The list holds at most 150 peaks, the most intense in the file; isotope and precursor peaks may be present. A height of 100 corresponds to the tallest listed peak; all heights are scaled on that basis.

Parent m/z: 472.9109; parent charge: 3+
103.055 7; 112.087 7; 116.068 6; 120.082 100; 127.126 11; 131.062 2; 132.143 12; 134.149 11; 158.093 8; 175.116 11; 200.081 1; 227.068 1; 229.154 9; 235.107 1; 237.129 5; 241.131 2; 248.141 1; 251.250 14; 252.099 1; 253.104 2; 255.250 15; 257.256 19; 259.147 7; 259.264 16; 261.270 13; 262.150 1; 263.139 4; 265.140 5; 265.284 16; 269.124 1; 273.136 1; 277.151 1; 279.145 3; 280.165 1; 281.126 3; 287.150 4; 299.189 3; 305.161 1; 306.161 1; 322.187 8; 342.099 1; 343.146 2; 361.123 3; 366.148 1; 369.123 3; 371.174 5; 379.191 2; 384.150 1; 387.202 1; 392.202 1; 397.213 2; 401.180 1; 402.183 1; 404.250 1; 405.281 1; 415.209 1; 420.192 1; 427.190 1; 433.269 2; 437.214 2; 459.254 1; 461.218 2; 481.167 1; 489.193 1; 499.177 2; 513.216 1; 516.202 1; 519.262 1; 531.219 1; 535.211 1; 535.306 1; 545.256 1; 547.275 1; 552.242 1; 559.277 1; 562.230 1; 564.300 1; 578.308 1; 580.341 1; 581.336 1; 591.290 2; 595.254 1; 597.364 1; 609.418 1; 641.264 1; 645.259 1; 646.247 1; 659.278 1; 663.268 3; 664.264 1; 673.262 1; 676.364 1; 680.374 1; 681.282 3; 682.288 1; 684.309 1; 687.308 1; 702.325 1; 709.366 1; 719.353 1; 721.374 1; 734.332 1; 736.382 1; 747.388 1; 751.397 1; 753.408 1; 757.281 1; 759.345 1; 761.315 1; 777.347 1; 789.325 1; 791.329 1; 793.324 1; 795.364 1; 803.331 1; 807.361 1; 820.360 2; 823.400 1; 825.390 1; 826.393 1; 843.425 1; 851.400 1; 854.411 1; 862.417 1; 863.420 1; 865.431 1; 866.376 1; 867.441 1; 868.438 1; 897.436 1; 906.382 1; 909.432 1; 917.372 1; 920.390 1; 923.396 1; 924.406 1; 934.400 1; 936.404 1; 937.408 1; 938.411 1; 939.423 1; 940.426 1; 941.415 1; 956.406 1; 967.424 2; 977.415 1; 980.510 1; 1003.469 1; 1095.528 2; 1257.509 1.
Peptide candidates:
  [TMTpro]-QFREDDFR: high, 99%
Formula: C56[13C]7H94N16[15N]2O19
Calculated mass: 1415.7118 Da
Share of listed intensity explained: 45%
Bond coverage: 7 of 7
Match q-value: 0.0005
Fragment matches: 112.087 is imm R-NH3 | 120.082 is imm F | 127.126 is reporter | 132.143 is reporter | 134.149 is reporter | 158.093 is y1-NH3 | 175.116 is y1 | 305.161 is y2-NH3 | 306.161 is y2-NH3 iso1 | 322.187 is y2 | 401.180 is internal RED | 405.281 is a1 | 420.192 is y3-NH3 | 433.269 is b1 | 437.214 is y3 | 516.202 is internal REDD | 535.211 is y4-NH3 | 552.242 is y4 | 580.341 is b2 | 663.268 is y5-H2O | 681.282 is y5 | 682.288 is y5 iso1 | 820.360 is y6-NH3 | 967.424 is y7-NH3 | 980.510 is b5 | 1095.528 is b6

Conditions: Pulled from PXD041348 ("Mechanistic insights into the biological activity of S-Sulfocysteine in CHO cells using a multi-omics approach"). The sample under study is from Cricetulus griseus. Sample conditions: run type: fraction series; strain: CHO-K1 GS; material: cells; extract: tryptic peptides, high pH reversed-phase fraction; fraction: fraction 2. The sample was digested using trypsin. The mass spectrometer used for acquisition was timsTOF Pro.